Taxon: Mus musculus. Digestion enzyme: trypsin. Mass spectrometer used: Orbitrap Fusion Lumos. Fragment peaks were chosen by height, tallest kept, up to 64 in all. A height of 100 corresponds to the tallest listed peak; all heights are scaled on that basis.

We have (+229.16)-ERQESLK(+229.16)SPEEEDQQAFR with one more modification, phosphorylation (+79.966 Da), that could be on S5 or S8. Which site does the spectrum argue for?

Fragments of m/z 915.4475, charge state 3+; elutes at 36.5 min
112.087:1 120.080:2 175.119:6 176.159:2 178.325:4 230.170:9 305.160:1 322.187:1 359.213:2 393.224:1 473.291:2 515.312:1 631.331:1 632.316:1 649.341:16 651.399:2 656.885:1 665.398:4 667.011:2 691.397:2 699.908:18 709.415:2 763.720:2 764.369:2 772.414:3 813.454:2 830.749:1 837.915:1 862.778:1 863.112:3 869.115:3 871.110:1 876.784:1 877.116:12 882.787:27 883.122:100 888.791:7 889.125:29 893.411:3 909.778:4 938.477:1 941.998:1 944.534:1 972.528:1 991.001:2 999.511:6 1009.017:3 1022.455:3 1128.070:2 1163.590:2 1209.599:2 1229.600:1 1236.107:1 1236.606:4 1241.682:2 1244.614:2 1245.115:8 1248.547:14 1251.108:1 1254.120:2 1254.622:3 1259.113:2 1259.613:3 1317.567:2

S8 is the site: (+229.16)-ERQESLK(+229.16)S(+79.97)PEEEDQQAFR. Looking at b(7)++ at 665.398 and b(6) at 972.528, the match is with S8, not with S5.

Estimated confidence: 0.99
Ions assigned:
- p-H3PO4+++, 882.787
- b(8)-H3PO4++, 699.908
- y(5), 649.341
- y(10), 1248.547
- cleaved tag, 230.170
- y(1), 175.119
- b(13)-H3PO4++, 999.511
- b(7)++, 665.398
- p-NH3+++, 909.778
- y(8), 1022.455
- y(7), 893.411
- b(4), 772.414
- y(6), 764.369
- y(11)-H3PO4, 1317.567
- immonium F, 120.080
- b(1), 359.213
- b(2), 515.312
- b(6), 972.528
- y(2)-NH3, 305.160
- a(6), 944.534
- y(5)-NH3, 632.316
- immonium R-NH3, 112.087
- b(12)-H3PO4++, 941.998
- y(3), 393.224
- y(2), 322.187
- b(7)-NH3++, 656.885
- y(12)-H3PO4++, 837.915